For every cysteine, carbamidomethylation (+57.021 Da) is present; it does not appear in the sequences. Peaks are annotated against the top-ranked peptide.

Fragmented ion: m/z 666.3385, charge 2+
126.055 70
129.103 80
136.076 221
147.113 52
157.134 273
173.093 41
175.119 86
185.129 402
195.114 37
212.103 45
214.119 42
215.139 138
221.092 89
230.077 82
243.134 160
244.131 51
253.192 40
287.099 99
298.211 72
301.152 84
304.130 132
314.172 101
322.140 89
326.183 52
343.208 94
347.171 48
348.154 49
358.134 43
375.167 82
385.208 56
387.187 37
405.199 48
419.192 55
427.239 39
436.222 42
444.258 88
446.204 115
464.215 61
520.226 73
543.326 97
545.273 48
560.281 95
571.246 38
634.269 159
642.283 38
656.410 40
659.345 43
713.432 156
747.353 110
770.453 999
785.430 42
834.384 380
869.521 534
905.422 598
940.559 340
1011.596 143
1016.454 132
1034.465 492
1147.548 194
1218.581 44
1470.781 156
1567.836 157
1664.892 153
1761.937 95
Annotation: 147.113 [y1 +K], 405.199 [y3 +EE], 520.226 [y4 +D], 634.269 [y5 +N], 747.353 [y6 +L], 834.384 [y7 +S], 905.422 [y8 +A], 1034.465 [y9 +E], 1147.548 [y10 +I], 1218.581 [y11 +A], 185.129 [b2 +LA], 298.211 [b3 +I], 129.103 [y1-H2O], 387.187 [y3-H2O], 1016.454 [y9-H2O], 157.134 [a2], 314.172 [AIE internal], 385.208 [AIEA internal]
Interpretation: LAIEASLNDEEK
Probability correct: 0.99
Chemical formula: C56H94N14O23
Calculated monoisotopic mass: 1330.6616 Da
Explained intensity: 38%
Bond coverage: 10 of 11
Source protein: Cilia- and flagella-associated protein 36 (Tb10.70.1130, Q38B23)
Species: Trypanosoma brucei
Neutral mass: 1330.662 Da
Residues the ladder does not order: none

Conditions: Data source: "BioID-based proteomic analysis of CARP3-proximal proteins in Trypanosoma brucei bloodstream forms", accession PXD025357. The sample comes from Trypanosoma brucei. Sample conditions: material: cells; time: bloodstream form. Digested with trypsin. Mass spectrometer used: Q Exactive. Where isotope peaks gave a fragment's charge, it was converted to its singly charged m/z.